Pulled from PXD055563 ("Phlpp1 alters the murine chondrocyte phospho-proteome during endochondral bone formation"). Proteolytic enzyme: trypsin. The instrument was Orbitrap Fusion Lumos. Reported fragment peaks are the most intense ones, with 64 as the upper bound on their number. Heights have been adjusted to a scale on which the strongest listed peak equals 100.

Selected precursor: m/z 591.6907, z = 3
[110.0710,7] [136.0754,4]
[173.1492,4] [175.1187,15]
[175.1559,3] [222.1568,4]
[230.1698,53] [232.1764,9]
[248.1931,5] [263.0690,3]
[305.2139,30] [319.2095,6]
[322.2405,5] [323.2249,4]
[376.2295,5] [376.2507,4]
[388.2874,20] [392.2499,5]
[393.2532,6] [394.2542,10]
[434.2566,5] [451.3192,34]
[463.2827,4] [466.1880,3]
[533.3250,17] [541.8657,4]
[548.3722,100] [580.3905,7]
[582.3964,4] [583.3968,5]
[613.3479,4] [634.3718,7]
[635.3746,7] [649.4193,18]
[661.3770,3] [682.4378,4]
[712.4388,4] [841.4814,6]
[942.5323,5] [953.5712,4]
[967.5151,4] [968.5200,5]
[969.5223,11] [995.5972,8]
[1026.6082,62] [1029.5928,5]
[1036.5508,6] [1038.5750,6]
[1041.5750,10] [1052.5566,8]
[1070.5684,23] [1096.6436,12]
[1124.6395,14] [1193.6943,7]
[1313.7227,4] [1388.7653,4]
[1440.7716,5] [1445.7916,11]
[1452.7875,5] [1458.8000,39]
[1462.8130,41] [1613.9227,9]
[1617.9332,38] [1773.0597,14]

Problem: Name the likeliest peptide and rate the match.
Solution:
#1 (+304.21)-K(+304.21)EEETPK(+304.21)	very high, 99%

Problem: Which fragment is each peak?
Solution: [(451.3192, "y1"), (548.3722, "y2"), (649.4193, "y3"), (1036.5508, "y6"), (995.5972, "b3"), (1124.6395, "b4"), (613.3479, "b5(2+)"), (1096.6436, "a4"), (1773.0597, "p"), (305.2139, "whole tag")]

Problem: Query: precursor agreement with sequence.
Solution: The calculated m/z equals 591.6907; accordingly, the error equals +0.1 ppm.

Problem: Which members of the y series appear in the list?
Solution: y1, y2, y3 and y6.

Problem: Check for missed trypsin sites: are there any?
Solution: The count is 1, after K1.

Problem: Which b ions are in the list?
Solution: b3, b4 and b5.